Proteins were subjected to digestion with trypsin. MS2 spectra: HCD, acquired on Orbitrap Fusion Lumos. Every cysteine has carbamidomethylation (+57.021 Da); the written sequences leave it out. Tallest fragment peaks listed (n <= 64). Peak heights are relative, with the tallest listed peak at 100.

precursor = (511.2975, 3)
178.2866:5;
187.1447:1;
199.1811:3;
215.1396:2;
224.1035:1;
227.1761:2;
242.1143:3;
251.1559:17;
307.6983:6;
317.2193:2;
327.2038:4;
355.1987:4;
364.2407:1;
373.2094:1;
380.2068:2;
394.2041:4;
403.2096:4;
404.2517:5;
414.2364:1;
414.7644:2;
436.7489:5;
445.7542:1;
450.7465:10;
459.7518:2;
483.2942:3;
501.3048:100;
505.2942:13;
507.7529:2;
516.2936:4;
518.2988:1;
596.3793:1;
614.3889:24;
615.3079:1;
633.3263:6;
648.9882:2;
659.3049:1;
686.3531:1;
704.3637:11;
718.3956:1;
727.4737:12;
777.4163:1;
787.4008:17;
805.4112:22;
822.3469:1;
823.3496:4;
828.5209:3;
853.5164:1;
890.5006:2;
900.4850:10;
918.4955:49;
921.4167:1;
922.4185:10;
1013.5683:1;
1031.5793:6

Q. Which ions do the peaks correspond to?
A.
501.3048  y5
918.4955  b8
614.3889  y6
805.4112  b7
787.4008  b7-H2O
251.1559  y5^2+
505.2942  precursor-H2O^3+
727.4737  y7
704.3637  b6
900.4850  b8-H2O
450.7465  b8-H2O^2+
1031.5793  b9
633.3263  b5
307.6983  y6^2+
404.2517  y4
394.2041  b7-H2O^2+
355.1987  int. IPSG
516.2936  b9^2+
403.2096  b7^2+
199.1811  int. LI-CO
483.2942  y5-H2O
828.5209  y8
242.1143  int. PSG
317.2193  y3
459.7518  b8^2+
890.5006  a8
414.7644  y8^2+
215.1396  int. TL
227.1761  int. LI
187.1447  int. TL-CO
364.2407  y7^2+
1013.5683  b9-H2O
224.1035  int. PSG-H2O
686.3531  b6-H2O
596.3793  y6-H2O
518.2988  b4
777.4163  a7

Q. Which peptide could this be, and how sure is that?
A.
  KLFEDATLIPSGLK (confidence 99%)

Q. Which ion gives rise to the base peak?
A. Peak at m/z 501.3048, assigned y5: the last 5 residues (PSGLK), charge 1+.

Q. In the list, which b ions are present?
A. b4, b5, b6, b7, b8 and b9.

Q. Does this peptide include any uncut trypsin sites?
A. The count is 1, after K1.